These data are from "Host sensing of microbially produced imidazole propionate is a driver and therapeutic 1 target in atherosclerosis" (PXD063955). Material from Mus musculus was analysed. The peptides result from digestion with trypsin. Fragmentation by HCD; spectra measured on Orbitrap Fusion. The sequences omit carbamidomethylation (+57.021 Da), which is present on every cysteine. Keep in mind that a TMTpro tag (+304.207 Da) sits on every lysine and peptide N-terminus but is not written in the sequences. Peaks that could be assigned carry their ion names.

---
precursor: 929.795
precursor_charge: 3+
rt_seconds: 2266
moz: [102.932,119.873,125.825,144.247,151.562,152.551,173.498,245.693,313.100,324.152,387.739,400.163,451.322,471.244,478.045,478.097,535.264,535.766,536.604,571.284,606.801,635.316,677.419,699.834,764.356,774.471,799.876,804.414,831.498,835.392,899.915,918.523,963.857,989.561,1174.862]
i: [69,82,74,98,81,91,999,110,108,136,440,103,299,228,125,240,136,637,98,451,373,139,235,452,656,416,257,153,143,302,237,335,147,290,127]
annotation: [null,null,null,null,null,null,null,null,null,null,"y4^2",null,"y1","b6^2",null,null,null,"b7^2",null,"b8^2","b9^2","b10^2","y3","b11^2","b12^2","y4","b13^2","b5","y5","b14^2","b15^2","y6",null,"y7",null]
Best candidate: NQEAGHEAAGEEAAEASGPPEK (99%)
Elemental formula: C104[13C]14H185N29[15N]4O44; Monoisotopic mass: 2786.3604 Da; Bond coverage: 16 of 21; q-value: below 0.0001; Species: Mus musculus; Neutral mass: 2786.363 Da; Order taken from the database: N1-G5, P20-E21